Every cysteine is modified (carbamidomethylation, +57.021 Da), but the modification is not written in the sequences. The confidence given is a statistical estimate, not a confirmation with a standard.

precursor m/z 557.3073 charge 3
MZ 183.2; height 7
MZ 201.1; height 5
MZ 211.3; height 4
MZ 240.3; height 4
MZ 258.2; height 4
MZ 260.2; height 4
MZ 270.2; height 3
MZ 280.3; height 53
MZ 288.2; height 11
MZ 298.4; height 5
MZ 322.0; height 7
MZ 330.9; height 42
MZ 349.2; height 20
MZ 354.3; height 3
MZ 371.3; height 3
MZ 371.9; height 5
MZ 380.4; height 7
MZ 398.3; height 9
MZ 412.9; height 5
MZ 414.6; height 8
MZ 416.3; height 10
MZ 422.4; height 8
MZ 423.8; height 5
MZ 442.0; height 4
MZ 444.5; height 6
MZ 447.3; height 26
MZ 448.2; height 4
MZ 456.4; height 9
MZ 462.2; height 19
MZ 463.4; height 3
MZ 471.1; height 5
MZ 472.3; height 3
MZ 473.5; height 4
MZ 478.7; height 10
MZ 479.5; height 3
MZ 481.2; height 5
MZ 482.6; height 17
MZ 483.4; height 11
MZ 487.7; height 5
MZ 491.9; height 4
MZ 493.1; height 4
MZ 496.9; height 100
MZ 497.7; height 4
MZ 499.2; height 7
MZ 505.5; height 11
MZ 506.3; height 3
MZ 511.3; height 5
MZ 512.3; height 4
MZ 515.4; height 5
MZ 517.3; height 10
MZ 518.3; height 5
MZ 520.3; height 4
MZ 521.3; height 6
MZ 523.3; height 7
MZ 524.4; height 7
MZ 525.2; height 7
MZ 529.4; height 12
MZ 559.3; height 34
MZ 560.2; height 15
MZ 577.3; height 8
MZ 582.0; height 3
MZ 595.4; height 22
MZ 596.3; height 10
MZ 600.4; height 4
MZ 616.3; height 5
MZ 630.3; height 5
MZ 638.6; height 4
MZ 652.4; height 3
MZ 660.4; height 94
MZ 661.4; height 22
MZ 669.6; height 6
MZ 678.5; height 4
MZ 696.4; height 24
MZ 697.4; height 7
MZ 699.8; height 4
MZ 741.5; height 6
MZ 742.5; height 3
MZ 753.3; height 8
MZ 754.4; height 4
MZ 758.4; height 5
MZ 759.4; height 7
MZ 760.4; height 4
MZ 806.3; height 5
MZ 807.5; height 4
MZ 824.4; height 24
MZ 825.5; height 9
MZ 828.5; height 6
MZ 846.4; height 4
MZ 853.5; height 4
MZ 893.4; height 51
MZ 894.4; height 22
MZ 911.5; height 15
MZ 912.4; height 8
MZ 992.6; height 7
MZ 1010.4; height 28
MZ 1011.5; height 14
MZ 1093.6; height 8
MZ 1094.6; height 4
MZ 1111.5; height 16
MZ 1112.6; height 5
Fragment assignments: 349.2 y3 | 462.2 y4 | 559.3 y5 | 280.3 y5^2 | 660.4 y6 | 330.9 y6^2 | 759.4 y7 | 846.4 y8 | 423.8 y8^2 | 487.7 y10^2 | 482.6 y14^3 | 696.4 b6 | 753.3 b7 | 824.4 b8 | 911.5 b9 | 456.4 b9^2 | 1010.4 b10 | 1111.5 b11 | 478.7 y10-18^2 | 529.4 y11-18^2 | 577.3 b5-18 | 447.3 b9-18^2 | 992.6 b10-18 | 496.9 b10-18^2 | 1093.6 b11-18 | 463.4 y4 M+1 | 560.2 y5 M+1 | 697.4 b6 M+1 | 754.4 b7 M+1 | 760.4 y7 M+1 | 825.5 b8 M+1 | 912.4 b9 M+1 | 1011.5 b10 M+1 | 1112.6 b11 M+1
Assignment: (pyro)-QIEKLTGASVTPISSR (prob. 99%)
Modifications: cyclisation to pyroglutamate on the N-terminus | Precursor error: -2.7 ppm | Share of listed intensity explained: 59% | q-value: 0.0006 | Organism: Pseudomonas putida | Observed mass: 1668.900 Da | Stretches of unproven order: Q1-I2, E3-T6, S14-R16

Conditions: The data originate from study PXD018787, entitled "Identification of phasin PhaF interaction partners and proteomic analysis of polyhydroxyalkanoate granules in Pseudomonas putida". The biological source of the sample is Pseudomonas putida KT2440. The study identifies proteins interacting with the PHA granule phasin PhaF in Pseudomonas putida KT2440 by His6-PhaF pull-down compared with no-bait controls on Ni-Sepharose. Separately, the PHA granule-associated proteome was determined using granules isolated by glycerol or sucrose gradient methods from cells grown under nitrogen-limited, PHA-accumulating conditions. Conditions of this sample: strain: KT2440; material: soluble cell lysate, Ni-Sepharose eluate; treatment: His6-PhaF bait pull-down; medium: M63 nitrogen-limited minimal medium with 15 mM sodium octanoate; time: 24 hours; extract: Ni-Sepharose affinity elution. The protease used was trypsin. Instrument: LTQ Orbitrap Velos (fragmentation by CID). Expect fragment mass errors of up to 0.5 m/z.